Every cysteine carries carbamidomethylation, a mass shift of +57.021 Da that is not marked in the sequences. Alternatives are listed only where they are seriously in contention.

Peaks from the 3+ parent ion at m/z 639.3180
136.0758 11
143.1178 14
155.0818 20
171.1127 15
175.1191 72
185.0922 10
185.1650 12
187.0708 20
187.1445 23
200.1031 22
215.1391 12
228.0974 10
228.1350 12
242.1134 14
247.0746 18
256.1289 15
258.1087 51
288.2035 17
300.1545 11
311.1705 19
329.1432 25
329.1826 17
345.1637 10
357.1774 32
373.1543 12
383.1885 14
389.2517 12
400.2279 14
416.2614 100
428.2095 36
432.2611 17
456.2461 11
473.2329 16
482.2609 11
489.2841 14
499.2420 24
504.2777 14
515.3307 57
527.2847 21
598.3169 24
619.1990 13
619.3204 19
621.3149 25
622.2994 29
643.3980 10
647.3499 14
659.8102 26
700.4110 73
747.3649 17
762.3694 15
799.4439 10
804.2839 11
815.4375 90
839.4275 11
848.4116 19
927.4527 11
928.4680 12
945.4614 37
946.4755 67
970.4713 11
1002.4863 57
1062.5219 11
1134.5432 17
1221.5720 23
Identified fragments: 175.1191 [y(1) +R] | 288.2035 [y(2) +I] | 416.2614 [y(4) +GA] | 515.3307 [y(5) +V] | 643.3980 [y(6) +Q] | 700.4110 [y(7) +G] | 815.4375 [y(8) +D] | 946.4755 [y(9) +M] | 1134.5432 [y(11) +GM] | 1221.5720 [y(12) +S] | 659.8102 [y(13)(2+) +P] | 200.1031 [b(3) +AGA] | 329.1432 [b(4) +E] | 428.2095 [b(5) +V] | 527.2847 [b(6) +V] | 598.3169 [b(7) +A] | 839.4275 [b(10) +PSG] | 970.4713 [b(11) +M] | 928.4680 [y(9)-H2O] | 143.1178 [internal VA-CO] | 171.1127 [internal VA] | 185.0922 [internal PS] | 228.1350 [internal QV] | 242.1134 [internal PSG] | 247.0746 [internal MD] | 256.1289 [internal APS] | 258.1087 [internal GAE] | 300.1545 [internal AEV] | 357.1774 [internal GAEV] | 373.1543 [internal PSGM]
Sequences that fit:
* AGAEVVAPSGMMDGQVGAIR (99%)
Modifications: none
Formula: C79H134N24O27S2
Calculated monoisotopic mass: 1914.9292 Da
Bonds covered: 16 of 19
From protein: Delta-aminolevulinic acid dehydratase (hemB, Q0RS14)
Residues: 139-158
Species: Frankia alni
Measured neutral mass: 1914.932 Da
Order not shown by the fragments: A1-A3, G17-A18

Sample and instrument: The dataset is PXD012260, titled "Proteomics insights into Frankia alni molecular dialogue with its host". Sample: Frankia alni ACN14a. Experimental condition: strain: ACN14a. Cleaved with trypsin. Acquisition was done on Q Exactive.